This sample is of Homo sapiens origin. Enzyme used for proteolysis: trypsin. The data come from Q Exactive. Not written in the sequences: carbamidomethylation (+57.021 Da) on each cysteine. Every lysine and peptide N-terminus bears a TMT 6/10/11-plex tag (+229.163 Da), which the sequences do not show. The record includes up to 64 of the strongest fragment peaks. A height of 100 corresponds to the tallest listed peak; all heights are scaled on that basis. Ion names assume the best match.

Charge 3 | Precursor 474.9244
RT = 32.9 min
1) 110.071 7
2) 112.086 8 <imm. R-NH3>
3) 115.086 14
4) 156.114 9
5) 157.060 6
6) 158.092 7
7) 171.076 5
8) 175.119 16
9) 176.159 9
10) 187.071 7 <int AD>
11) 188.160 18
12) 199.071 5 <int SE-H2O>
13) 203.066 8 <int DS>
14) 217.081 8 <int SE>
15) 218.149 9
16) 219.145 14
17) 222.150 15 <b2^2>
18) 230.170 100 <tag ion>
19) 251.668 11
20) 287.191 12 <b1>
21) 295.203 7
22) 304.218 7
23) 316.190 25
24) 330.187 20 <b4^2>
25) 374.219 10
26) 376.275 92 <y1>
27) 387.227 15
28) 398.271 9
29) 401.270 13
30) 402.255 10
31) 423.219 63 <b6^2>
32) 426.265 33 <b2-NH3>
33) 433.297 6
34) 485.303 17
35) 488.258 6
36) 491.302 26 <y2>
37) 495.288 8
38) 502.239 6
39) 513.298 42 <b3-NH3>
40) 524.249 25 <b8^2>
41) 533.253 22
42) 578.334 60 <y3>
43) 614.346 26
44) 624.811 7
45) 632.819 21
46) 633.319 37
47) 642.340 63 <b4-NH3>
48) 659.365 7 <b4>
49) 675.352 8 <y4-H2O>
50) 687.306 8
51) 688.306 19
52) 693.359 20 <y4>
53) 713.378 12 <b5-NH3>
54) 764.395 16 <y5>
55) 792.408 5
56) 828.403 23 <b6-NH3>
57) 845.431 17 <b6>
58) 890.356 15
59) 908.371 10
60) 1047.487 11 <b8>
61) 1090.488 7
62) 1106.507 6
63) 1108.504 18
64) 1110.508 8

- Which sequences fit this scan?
  GRSEADSDK 99%